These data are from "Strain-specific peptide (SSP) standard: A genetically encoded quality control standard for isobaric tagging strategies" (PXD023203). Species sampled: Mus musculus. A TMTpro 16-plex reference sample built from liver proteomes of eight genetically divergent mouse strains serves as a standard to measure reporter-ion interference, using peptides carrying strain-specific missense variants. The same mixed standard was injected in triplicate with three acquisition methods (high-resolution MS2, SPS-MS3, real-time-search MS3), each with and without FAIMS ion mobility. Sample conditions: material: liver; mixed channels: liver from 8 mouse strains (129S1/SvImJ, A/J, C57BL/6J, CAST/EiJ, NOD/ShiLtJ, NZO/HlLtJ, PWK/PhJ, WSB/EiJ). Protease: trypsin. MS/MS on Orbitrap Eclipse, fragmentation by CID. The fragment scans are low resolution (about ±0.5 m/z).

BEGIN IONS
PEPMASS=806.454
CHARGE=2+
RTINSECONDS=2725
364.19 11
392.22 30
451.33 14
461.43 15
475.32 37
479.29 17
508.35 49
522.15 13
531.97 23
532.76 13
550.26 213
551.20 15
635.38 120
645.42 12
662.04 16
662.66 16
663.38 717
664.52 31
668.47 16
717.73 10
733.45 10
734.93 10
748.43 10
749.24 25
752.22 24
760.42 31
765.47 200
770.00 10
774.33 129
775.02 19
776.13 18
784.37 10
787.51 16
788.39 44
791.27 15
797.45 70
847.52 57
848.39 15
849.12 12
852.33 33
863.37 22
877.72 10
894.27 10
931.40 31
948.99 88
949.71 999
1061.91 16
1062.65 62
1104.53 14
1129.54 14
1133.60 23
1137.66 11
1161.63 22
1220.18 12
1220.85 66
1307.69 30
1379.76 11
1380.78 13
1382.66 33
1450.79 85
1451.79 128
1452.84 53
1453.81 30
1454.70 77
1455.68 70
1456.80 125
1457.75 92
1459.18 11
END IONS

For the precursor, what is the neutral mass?
Taking the proton mass 1.00728 off the m/z and then multiplying by 2 gives 1610.893 Da.

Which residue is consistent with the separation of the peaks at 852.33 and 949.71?
The spacing of 97.38 matches proline (P), whose residue mass is 97.05.

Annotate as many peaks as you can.
y2 at 508.35, y4 at 765.47, y5 at 852.33, y6 at 949.71, y6++ at 475.32, y7 at 1062.65, y7++ at 531.97, b1 at 392.22, b3 at 550.26, b4 at 663.38, b5 at 760.42, b6 at 847.52, b9 at 1161.63, y6-H2O at 931.40, a4 at 635.38, precursor-H2O++ at 797.45, b3 13C at 551.20, b4 13C at 664.52, b6 13C at 848.39

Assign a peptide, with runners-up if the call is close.
(+304.21)-SSAIPSPC(+57.02)GK(+304.21)
Probability correct: 0.99
Could also be: nothing close

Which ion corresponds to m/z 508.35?
m/z 508.35 is labelled y2, which refers to the last 2 residues (GK), charge 1+.